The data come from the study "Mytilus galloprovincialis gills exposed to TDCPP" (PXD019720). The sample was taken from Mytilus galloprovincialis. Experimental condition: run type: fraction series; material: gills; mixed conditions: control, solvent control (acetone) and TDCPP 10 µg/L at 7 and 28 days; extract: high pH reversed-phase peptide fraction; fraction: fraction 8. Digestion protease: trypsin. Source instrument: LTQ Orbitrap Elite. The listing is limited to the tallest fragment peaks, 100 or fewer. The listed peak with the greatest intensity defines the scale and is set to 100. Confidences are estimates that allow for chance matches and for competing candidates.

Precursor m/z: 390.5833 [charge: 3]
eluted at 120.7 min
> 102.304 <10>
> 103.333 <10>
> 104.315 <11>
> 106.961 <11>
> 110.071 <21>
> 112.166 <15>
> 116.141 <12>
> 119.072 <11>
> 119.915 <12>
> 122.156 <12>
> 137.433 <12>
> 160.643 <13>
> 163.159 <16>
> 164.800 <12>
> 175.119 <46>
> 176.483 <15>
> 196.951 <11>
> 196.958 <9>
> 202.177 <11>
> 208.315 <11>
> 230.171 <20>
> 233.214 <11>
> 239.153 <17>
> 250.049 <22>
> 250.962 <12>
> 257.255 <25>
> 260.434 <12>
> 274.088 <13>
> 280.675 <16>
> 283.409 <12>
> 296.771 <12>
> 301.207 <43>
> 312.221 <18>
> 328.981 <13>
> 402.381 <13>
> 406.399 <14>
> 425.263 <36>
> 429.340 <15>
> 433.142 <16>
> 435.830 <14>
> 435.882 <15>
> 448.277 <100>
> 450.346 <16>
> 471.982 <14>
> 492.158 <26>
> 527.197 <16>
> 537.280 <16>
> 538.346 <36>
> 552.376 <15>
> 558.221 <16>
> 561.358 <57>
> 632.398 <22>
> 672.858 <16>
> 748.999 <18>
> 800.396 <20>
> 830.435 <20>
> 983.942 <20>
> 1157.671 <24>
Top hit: [TMT6plex]-AFLAIIHR
ID confidence: secure
Modifications: a TMT 6/10/11-plex tag on the N-terminus
Calculated monoisotopic mass: 1168.7284 Da
Backbone bonds with an ion: 6 of 7
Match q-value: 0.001
Protein match: Dystonin (MGAL_10B065686, A0A8B6GZS7)
Position in protein: 80-87
Organism: Mytilus galloprovincialis
Neutral mass: 1168.728 Da
Fragment assignments: 175.119 y1, 425.263 y3, 538.346 y4, 301.207 b1, 448.277 b2, 561.358 b3, 632.398 b4, 110.071 immonium H, 230.171 cleaved tag